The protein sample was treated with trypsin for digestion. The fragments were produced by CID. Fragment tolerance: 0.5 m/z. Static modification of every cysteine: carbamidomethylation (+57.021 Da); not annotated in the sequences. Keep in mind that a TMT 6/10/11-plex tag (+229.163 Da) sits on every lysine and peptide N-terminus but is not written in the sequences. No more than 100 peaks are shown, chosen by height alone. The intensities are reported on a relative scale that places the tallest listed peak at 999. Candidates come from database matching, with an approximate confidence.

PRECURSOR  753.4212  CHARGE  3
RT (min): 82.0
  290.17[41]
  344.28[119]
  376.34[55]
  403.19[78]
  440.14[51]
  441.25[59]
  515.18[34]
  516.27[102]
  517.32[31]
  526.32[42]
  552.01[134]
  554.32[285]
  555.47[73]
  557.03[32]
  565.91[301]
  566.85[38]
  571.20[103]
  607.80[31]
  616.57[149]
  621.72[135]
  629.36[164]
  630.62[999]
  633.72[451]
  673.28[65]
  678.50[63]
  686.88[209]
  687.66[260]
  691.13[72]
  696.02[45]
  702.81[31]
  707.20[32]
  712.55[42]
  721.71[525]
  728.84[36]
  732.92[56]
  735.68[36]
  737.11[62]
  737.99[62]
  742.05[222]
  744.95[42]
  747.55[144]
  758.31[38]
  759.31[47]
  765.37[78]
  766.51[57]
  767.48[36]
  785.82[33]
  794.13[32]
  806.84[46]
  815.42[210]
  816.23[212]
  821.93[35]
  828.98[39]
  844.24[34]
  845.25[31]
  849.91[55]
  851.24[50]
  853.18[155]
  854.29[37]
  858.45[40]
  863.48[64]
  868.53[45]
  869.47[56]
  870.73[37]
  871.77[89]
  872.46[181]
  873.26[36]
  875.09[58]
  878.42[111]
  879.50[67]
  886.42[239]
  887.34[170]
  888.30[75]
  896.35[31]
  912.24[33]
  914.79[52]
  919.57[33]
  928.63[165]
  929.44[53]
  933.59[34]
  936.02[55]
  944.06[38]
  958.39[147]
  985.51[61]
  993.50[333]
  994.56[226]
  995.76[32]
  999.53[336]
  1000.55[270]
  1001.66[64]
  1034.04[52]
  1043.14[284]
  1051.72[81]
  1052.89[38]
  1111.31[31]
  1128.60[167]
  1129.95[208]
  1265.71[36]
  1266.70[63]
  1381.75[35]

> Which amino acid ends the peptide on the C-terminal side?
Residue: arginine (R).

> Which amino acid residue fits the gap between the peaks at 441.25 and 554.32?
The observed gap, 113.07, agrees with the residue mass of leucine or isoleucine (L/I), 113.08.

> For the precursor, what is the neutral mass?
Subtract 1.00728 from the m/z and multiply the result by 3: 2257.242 Da.

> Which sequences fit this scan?
* NPLPNIDHELQELLIDR (near certain)

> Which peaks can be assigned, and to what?
y2 (290.17), b1 (344.28), y3 (403.19), b2 (441.25), y4 (516.27), y4 M+1 (517.32), a3 (526.32), b3 (554.32), b3 M+1 (555.47), b8^2 (565.91), y5 (629.36), b9^2 (630.62), y10^2 (633.72), b10^2 (686.88), b11-18^2 (742.05), y6 (758.31), b5 (765.37), b12^2 (815.42), y14^2 (853.18), y7-17 (869.47), b13^2 (872.46), b6 (878.42), b6 M+1 (879.50), y7 (886.42), y7 M+1 (887.34), b14^2 (928.63), y16^2 (958.39), b7 (993.50), b7 M+1 (994.56), y8 (999.53), y8 M+1 (1000.55), y9 (1128.60), y10 (1265.71)

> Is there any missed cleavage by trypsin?
No.

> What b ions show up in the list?
b1, b2, b3, b5, b6, b7, b8, b9, b10, b12, b13 and b14.

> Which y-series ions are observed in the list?
y2, y3, y4, y5, y6, y7, y8, y9, y10, y14 and y16.

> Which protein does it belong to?
RNA-binding protein NOB1 (NOB1, Q9ULX3), residues 162 to 178.